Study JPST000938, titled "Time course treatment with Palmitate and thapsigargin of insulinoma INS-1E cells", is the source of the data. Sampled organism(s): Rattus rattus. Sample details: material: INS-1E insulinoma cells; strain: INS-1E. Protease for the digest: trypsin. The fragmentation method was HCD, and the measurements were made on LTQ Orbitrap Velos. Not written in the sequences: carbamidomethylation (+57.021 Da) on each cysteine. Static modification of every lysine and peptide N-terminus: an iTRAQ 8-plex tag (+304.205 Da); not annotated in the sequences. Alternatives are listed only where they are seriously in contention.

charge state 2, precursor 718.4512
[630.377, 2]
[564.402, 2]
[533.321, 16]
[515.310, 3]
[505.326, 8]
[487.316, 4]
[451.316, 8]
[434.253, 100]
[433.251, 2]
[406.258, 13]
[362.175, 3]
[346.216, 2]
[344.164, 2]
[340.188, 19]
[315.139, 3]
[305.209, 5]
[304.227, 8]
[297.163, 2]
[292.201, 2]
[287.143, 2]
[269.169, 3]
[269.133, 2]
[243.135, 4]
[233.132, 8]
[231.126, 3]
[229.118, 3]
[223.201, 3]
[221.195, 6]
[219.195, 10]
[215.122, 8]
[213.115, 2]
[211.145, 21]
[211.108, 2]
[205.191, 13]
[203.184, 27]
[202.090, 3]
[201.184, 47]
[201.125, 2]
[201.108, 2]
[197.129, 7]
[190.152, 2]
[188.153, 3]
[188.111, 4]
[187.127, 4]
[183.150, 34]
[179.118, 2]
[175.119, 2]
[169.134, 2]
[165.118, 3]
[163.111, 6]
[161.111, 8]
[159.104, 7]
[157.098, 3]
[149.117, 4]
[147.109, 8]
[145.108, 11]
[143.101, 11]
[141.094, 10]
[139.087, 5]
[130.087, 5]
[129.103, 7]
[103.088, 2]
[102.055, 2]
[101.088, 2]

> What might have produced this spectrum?
EVPIEIK
Confidence: 98%

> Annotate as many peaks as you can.
y1 = 451.316 | y2 = 564.402 | b1 = 434.253 | b2 = 533.321 | b3 = 630.377 | b2-H2O = 515.310 | a1 = 406.258 | a2 = 505.326 | internal PIE = 340.188 | E immonium = 102.055 | cleaved tag = 305.209

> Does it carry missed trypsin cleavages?
No.

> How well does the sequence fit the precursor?
The calculated m/z is 718.4526, so the error is -2.0 ppm.

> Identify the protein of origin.
Acyl-coenzyme A thioesterase 8 (Acot8, Q8VHK0, Rattus norvegicus), residues 183 to 189.